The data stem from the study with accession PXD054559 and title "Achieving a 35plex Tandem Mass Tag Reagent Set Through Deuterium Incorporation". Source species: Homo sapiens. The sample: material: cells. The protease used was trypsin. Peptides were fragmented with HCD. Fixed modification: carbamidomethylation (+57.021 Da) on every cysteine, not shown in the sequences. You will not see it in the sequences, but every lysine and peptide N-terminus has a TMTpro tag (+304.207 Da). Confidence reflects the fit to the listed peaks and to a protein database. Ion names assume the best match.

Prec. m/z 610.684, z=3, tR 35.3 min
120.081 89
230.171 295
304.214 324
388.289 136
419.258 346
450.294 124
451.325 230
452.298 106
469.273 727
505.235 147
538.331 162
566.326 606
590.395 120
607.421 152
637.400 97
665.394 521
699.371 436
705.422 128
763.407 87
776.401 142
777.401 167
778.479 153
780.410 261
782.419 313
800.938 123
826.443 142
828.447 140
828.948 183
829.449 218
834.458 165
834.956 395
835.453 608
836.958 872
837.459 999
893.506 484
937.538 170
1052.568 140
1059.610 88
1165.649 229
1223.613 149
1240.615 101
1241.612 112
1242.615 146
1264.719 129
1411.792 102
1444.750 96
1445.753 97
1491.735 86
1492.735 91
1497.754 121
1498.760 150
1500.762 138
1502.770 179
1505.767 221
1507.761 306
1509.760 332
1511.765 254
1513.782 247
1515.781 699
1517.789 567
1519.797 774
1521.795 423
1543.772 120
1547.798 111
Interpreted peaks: 607.421 [y_2+]; 304.214 [y_2++]; 937.538 [y_5+]; 469.273 [y_5++]; 1052.568 [y_6+]; 1165.649 [y_7+]; 1264.719 [y_8+]; 1411.792 [y_9+]; 419.258 [b_1+]; 566.326 [b_2+]; 665.394 [b_3+]; 778.479 [b_4+]; 893.506 [b_5+]; 1223.613 [b_8+]; 590.395 [y_2-NH3+]; 705.422 [y_3-NH3+]; 538.331 [a_2+]; 637.400 [a_3+]; 120.081 [Imm-F]
Leading candidate: NFVLDNTDRK [99%]
Calculated monoisotopic mass: 1829.0292 Da
Matched intensity: 29%
Species: Homo sapiens